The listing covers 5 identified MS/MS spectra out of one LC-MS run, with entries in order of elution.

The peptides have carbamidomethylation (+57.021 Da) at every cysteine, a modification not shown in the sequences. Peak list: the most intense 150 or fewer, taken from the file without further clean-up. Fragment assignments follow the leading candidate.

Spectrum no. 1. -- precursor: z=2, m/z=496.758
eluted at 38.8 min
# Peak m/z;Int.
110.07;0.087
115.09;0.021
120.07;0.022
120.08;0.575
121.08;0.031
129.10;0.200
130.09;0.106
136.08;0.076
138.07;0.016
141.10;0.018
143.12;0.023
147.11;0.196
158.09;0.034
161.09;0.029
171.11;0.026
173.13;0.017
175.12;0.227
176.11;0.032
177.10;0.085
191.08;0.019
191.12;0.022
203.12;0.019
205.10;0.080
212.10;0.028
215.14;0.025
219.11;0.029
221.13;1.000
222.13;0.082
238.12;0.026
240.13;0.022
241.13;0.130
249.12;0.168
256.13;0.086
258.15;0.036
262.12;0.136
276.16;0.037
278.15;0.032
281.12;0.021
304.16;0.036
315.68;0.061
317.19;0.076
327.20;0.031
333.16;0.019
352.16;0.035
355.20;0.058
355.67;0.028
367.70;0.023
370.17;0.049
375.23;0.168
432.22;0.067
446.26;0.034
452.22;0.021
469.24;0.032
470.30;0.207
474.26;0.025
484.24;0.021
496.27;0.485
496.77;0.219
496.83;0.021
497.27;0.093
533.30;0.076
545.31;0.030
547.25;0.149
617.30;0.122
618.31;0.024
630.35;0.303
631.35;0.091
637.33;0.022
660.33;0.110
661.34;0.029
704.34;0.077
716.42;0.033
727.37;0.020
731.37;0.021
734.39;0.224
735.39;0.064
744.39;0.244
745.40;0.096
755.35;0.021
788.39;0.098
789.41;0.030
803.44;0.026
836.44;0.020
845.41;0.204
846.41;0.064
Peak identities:
| m/z | ion |
|---|---|
| 147.11 | y1 |
| 276.16 | y2 |
| 446.26 | y4 |
| 533.30 | y5 |
| 630.35 | y6 |
| 315.68 | y6^2 |
| 744.39 | y7 |
| 249.12 | b2 |
| 547.25 | b5 |
| 129.10 | y1-18 |
| 130.09 | y1-17 |
| 221.13 | a2 |
| 143.12 | internal AV-28 |
| 171.11 | internal AV |
| 212.10 | internal NP |
| 238.12 | internal PSA-18 |
| 256.13 | internal PSA |
| 355.20 | internal PSAV |
| 370.17 | internal NPSA |
| 484.24 | internal PSAVE |
| 120.08 | imm(F) |
| 121.08 | imm(F) isotope |
| 222.13 | a2 isotope |
| 631.35 | y6 isotope |
| 745.40 | y7 isotope |
Hits: {"TFNPSAVEK": "confident"}
Likely interfering peptide: FGGAIDDAAR (2+, m/z 496.74): y1 175.12, b2 205.10, b3 262.12, y3 317.19, b4 333.16, y4 432.22, y6 660.33, y8 788.39, y9 845.41

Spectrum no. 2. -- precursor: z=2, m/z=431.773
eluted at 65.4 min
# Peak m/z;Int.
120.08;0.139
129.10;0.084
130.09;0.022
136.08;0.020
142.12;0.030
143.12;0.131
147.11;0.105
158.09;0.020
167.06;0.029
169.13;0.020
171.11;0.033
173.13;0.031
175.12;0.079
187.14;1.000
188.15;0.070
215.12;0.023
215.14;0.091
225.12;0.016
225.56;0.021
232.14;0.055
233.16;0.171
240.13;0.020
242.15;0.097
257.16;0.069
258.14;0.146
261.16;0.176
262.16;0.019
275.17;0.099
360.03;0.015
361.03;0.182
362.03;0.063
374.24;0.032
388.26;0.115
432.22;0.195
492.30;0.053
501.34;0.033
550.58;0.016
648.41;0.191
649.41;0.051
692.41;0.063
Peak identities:
| m/z | ion |
|---|---|
| 147.11 | y1 |
| 275.17 | y2 |
| 388.26 | y3 |
| 501.34 | y4 |
| 648.41 | y5 |
| 215.14 | b2 |
| 129.10 | y1-18 |
| 130.09 | y1-17 |
| 257.16 | y2-18 |
| 258.14 | y2-17 |
| 187.14 | a2 |
| 233.16 | internal IF-28 |
| 242.15 | internal LQ |
| 261.16 | internal IF |
| 374.24 | internal IFI |
| 120.08 | imm(F) |
| 188.15 | a2 isotope |
| 262.16 | internal IF isotope |
| 649.41 | y5 isotope |
Hits: {"TIFILQK": "confident"}

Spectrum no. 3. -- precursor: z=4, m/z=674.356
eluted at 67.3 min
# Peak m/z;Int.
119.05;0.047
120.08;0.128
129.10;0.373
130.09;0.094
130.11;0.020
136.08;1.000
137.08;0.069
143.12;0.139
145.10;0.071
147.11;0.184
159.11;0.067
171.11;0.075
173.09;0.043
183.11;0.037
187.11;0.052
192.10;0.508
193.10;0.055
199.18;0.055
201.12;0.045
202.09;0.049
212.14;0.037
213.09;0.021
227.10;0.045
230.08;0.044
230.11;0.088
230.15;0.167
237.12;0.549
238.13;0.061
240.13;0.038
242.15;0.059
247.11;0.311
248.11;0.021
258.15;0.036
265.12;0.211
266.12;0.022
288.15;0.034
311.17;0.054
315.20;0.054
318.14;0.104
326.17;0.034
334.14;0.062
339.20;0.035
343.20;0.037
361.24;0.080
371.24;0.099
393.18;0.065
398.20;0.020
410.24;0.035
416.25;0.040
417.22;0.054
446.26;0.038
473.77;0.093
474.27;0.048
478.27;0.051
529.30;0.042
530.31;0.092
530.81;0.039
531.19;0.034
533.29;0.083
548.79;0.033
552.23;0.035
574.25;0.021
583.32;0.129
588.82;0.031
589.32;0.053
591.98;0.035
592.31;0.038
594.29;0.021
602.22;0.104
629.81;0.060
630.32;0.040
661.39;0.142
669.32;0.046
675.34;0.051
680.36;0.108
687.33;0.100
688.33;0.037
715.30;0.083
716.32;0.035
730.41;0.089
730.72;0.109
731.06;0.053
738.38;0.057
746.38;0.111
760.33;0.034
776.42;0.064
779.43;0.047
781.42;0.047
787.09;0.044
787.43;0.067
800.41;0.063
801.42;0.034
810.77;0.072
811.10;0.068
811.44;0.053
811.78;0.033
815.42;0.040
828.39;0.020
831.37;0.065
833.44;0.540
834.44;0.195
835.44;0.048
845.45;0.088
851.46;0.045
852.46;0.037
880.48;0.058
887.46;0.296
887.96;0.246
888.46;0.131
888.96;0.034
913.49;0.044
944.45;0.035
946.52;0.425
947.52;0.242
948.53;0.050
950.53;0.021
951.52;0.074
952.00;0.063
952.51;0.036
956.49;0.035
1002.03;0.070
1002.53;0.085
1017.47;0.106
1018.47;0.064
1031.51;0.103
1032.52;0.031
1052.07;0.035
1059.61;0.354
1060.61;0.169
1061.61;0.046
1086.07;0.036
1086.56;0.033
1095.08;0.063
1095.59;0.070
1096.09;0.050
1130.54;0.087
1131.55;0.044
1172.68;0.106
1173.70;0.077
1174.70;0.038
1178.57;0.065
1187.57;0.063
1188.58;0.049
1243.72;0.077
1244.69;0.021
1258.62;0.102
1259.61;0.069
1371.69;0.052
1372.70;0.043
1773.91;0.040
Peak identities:
| m/z | ion |
|---|---|
| 147.11 | y1 |
| 361.24 | y3 |
| 533.29 | y5 |
| 661.39 | y6 |
| 776.42 | y7 |
| 833.44 | y8 |
| 417.22 | y8^2 |
| 946.52 | y9 |
| 473.77 | y9^2 |
| 1059.61 | y10 |
| 530.31 | y10^2 |
| 1172.68 | y11 |
| 1243.72 | y12 |
| 781.42 | y15^2 |
| 1773.91 | y17 |
| 887.46 | y17^2 |
| 591.98 | y17^3 |
| 1002.03 | y19^2 |
| 1095.08 | y21^2 |
| 787.09 | y23^3 |
| 810.77 | y24^3 |
| 265.12 | b2 |
| 393.18 | b4 |
| 129.10 | y1-18 |
| 130.09 | y1-17 |
| 258.15 | y5-18^2 |
| 815.42 | y8-18 |
| 1086.07 | y21-18^2 |
| 1086.56 | y21-17^2 |
| 247.11 | b2-18 |
| 318.14 | b3-18 |
| 237.12 | a2 |
| 143.12 | internal GI-28 |
| 145.10 | internal TA-28 |
| 159.11 | internal SV-28 |
| 171.11 | internal GI |
| 173.09 | internal TA |
| 183.11 | internal IS-18 |
| 187.11 | internal SV |
| 201.12 | internal IS |
| 212.14 | internal TK-18 |
| 213.09 | internal PD |
| 230.11 | internal TAG |
| 230.15 | internal TK |
| 242.15 | internal AGI |
| 288.15 | internal SVT |
| 343.20 | internal TAGI |
| 416.25 | internal SVTK |
| 531.19 | internal PDSCA |
| 602.22 | internal PDSCAA |
| 136.08 | imm(Y) |
| 130.11 | y1-18 isotope |
| 137.08 | imm(Y) isotope |
| 238.13 | a2 isotope |
| 248.11 | b2-18 isotope |
| 266.12 | b2 isotope |
| 474.27 | y9^2 isotope |
| 530.81 | y10^2 isotope |
| 592.31 | y17^3 isotope |
| 787.43 | y23^3 isotope |
| 834.44 | y8 isotope |
| 835.44 | y8 2nd isotope |
| 887.96 | y17^2 isotope |
| 888.46 | y17^2 2nd isotope |
| 888.96 | y17^2 3rd isotope |
| 947.52 | y9 isotope |
| 948.53 | y9 2nd isotope |
| 1002.53 | y19^2 isotope |
| 1060.61 | y10 isotope |
| 1061.61 | y10 2nd isotope |
| 1095.59 | y21^2 isotope |
| 1096.09 | y21^2 2nd isotope |
Hits: {"YTAGISVTKPDSCAAIILGDKGDTIK": "confident"}

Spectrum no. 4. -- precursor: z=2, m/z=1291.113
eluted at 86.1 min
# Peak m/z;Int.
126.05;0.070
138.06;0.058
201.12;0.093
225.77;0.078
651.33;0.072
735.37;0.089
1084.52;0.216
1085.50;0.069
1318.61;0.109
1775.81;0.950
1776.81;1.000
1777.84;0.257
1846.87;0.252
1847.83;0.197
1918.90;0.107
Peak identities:
| m/z | ion |
|---|---|
| 651.33 | y6 |
| 1084.52 | y10 |
| 1318.61 | y12 |
| 1775.81 | y16 |
| 1846.87 | y17 |
| 201.12 | b2 |
| 735.37 | b7 |
| 1776.81 | y16 isotope |
Hits: {"TVVSYNAAPSSWSFGQTFSGGQFR": "probable"}

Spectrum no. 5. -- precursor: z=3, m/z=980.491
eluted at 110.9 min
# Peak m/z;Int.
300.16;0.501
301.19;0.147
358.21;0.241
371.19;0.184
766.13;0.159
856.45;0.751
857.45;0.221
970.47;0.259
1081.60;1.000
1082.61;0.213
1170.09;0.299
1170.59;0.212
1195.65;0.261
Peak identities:
| m/z | ion |
|---|---|
| 301.19 | y3 |
| 358.21 | y4 |
| 856.45 | y9 |
| 1081.60 | y11 |
| 1195.65 | y12 |
| 1170.09 | y21^2 |
| 300.16 | b3 |
| 371.19 | b4 |
| 857.45 | y9 isotope |
| 1082.61 | y11 isotope |
| 1170.59 | y21^2 isotope |
Hits: {"LADAMVTWIEAWDELNPKPSISNGPGK": "probable"}

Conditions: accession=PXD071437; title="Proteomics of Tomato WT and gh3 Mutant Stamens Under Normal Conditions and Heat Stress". Species: Solanum lycopersicum. Stamens ground, lysed in SDT buffer, FASP tryptic digestion, nano-UPLC coupled to Q Exactive Plus orbitrap mass spectrometer. Recorded for this sample: strain: Micro-Tom; material: stamens from 10 mm floral buds. The protease here was trypsin.